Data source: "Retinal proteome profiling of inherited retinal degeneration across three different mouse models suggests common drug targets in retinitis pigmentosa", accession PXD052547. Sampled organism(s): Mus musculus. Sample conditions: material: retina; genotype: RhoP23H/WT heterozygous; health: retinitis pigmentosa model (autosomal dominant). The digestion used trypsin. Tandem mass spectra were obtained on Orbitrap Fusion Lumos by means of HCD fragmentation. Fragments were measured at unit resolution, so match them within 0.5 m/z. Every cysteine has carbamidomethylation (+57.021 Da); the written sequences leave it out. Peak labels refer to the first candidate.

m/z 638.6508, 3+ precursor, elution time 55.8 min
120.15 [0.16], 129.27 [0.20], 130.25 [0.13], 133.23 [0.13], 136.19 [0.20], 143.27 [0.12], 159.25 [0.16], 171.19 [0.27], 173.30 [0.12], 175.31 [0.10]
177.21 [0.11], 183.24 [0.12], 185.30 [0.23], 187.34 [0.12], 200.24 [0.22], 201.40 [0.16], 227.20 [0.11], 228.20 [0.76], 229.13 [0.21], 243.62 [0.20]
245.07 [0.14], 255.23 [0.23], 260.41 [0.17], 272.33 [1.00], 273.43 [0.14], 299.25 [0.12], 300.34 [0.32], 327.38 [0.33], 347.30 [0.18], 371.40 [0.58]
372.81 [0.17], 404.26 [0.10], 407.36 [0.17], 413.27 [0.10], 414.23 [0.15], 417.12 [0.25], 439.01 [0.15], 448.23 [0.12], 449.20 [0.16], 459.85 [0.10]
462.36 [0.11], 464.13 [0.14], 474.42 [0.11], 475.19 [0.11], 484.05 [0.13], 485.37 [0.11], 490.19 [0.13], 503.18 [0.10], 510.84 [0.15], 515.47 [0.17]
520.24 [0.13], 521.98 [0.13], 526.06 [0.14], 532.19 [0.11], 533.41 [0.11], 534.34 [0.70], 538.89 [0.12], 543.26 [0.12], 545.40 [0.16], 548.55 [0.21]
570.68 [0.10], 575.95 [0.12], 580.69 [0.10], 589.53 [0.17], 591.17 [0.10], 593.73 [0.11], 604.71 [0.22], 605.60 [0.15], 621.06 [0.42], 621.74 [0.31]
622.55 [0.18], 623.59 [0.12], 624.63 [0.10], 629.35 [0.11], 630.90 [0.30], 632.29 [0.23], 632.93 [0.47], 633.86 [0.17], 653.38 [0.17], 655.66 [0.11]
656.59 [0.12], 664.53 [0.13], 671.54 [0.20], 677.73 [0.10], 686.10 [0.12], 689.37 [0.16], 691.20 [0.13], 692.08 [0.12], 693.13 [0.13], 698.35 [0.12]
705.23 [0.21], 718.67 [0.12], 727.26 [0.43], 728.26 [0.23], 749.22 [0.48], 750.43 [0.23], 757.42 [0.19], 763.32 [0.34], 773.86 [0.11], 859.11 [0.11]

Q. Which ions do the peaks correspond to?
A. 136.19 [Y immonium]; 175.31 [y1+]; 200.24 [a2+]; 228.20 [b2+]; 272.33 [y2+]; 327.38 [b3+]; 371.40 [y3+]; 474.42 [y8++]; 534.34 [y4+]; 548.55 [b10++]; 632.93 [parent-H2O+++]; 653.38 [b5+]; 691.20 [b12++]

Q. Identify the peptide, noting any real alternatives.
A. INVYYNEAAGNK[Carbamyl]YVPR
Assignment confidence: probable
Other possibilities: n/a

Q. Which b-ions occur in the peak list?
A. b2, b3, b5, b10 and b12.

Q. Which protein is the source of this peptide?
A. Tubulin beta-2A chain (Tubb2a, Q7TMM9), residues 47 to 62.

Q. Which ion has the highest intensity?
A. At m/z 272.33 the ion is y2+, which denotes the last 2 residues (PR), charge 1+.

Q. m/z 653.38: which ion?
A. mz=653.38; ion=b5+; description=the first 5 residues (INVYY), charge 1+